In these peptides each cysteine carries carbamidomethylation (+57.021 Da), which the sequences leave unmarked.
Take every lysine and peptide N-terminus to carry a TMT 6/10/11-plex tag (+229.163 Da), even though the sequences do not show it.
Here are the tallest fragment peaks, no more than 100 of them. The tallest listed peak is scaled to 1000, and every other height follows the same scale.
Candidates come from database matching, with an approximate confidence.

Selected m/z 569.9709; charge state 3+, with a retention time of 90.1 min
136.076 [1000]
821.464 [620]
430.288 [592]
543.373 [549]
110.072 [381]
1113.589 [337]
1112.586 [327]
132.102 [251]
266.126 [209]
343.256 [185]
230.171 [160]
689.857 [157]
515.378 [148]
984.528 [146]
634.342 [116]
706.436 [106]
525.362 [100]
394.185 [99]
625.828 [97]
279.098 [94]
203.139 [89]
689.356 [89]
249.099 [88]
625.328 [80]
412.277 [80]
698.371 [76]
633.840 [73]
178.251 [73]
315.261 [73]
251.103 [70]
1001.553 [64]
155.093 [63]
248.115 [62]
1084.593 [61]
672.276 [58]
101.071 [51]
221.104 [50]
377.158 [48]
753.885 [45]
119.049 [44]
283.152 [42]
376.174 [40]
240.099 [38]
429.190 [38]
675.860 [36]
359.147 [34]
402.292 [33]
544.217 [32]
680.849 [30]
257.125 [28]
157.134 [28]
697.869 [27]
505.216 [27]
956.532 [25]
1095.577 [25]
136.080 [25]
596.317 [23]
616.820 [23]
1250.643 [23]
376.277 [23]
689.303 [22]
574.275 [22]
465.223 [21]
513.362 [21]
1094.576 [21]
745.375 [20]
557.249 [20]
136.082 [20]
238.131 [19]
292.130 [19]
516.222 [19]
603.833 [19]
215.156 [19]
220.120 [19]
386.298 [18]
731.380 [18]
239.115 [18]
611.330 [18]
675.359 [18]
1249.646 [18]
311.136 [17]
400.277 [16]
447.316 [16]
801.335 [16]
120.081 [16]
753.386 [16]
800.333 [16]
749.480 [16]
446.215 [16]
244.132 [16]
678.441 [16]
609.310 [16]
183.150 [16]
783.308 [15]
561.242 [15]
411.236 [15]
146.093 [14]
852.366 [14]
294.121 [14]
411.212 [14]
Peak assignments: [(101.071, "immonium Q"), (110.072, "immonium H"), (132.102, "y1"), (136.076, "immonium Y"), (203.139, "y2"), (230.171, "whole tag"), (238.131, "int. QH-CO"), (251.103, "int. YD-CO"), (257.125, "int. QQ"), (266.126, "int. QH"), (279.098, "int. YD"), (292.130, "int. YQ"), (315.261, "a1"), (343.256, "b1"), (394.185, "int. QHQ"), (402.292, "a2"), (412.277, "b2-H2O"), (429.190, "int. YQH"), (430.288, "b2"), (465.223, "int. HQQA"), (515.378, "a3"), (525.362, "b3-H2O"), (543.373, "b3"), (544.217, "int. DYQH"), (557.249, "int. YQHQ"), (596.317, "y5"), (616.820, "b8-NH3(2+)"), (625.328, "b8(2+)"), (625.828, "b8(2+) 13C"), (678.441, "a4"), (680.849, "b9-NH3(2+)"), (689.356, "b9(2+)"), (706.436, "b4"), (753.386, "b10(2+)"), (821.464, "b5"), (956.532, "a6"), (984.528, "b6"), (1084.593, "a7"), (1094.576, "b7-H2O"), (1095.577, "b7-H2O 13C"), (1112.586, "b7"), (1113.589, "b7 13C"), (1249.646, "b8"), (1250.643, "b8 13C")]
Rank 1: ISIYDYQHQQAL
Conf.: high, 99%
PTMs: only the fixed ones; Molecular formula: C75[13C]4H119N18[15N]O23; Calculated mass: 1706.8831 Da; Error: +4.6 ppm; Intensity explained: 77%; Bond coverage: 11 of 11; Taxon: Desulfitobacterium hafniense; Termini: one end was not made by the enzyme; Residues whose order the peaks leave open: none

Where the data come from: Organism: Desulfitobacterium hafniense DCB-2. Sample details: strain: DCB-2; material: cells; extract: OFF-Gel peptide fraction; fraction: 04. The proteins had been digested by trypsin. Instrument used: Orbitrap Fusion Lumos. Fragmentation used: HCD.